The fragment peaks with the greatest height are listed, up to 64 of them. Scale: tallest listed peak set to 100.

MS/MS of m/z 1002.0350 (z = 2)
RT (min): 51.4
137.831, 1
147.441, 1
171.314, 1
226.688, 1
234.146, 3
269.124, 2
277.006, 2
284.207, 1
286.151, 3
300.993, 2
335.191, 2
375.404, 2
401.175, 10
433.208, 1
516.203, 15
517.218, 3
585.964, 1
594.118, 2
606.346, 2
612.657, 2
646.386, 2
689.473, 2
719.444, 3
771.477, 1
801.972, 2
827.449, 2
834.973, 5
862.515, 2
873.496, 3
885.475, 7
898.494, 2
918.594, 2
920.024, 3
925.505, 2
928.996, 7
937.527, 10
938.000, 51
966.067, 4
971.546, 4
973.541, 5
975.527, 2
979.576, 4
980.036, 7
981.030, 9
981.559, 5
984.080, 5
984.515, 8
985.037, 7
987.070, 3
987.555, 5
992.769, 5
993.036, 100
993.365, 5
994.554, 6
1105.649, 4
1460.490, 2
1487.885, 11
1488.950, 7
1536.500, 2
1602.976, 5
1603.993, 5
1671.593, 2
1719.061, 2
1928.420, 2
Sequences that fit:
1) ERDDILRSLGEISALTSK | 90%
Mods: none
Formula: C84H147N25O31
Mass error: -7.0 ppm
Organism: Homo sapiens
Assignments:
137.831, 1 = ?
147.441, 1 = ?
171.314, 1 = ?
226.688, 1 = ?
234.146, 3 = y(2)
269.124, 2 = b(2)-NH3
277.006, 2 = ?
284.207, 1 = ?
286.151, 3 = b(2)
300.993, 2 = ?
335.191, 2 = y(3)
375.404, 2 = ?
401.175, 10 = b(3)
433.208, 1 = ?
516.203, 15 = b(4)
517.218, 3 = ?
585.964, 1 = ?
594.118, 2 = ?
606.346, 2 = y(6)
612.657, 2 = ?
646.386, 2 = ?
689.473, 2 = ?
719.444, 3 = y(7)
771.477, 1 = ?
801.972, 2 = y(15)^2
827.449, 2 = ?
834.973, 5 = ?
862.515, 2 = ?
873.496, 3 = ?
885.475, 7 = b(16)^2
898.494, 2 = ?
918.594, 2 = ?
920.024, 3 = ?
925.505, 2 = ?
928.996, 7 = b(17)^2
937.527, 10 = y(17)^2
938.000, 51 = ?
966.067, 4 = ?
971.546, 4 = ?
973.541, 5 = ?
975.527, 2 = ?
979.576, 4 = ?
980.036, 7 = ?
981.030, 9 = ?
981.559, 5 = ?
984.080, 5 = ?
984.515, 8 = ?
985.037, 7 = ?
987.070, 3 = ?
987.555, 5 = ?
992.769, 5 = ?
993.036, 100 = parent-H2O^2
993.365, 5 = ?
994.554, 6 = ?
1105.649, 4 = ?
1460.490, 2 = ?
1487.885, 11 = y(14)
1488.950, 7 = ?
1536.500, 2 = ?
1602.976, 5 = ?
1603.993, 5 = ?
1671.593, 2 = ?
1719.061, 2 = ?
1928.420, 2 = ?

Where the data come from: This one is from Homo sapiens. The peptides result from digestion with trypsin. Precursors were fragmented using HCD.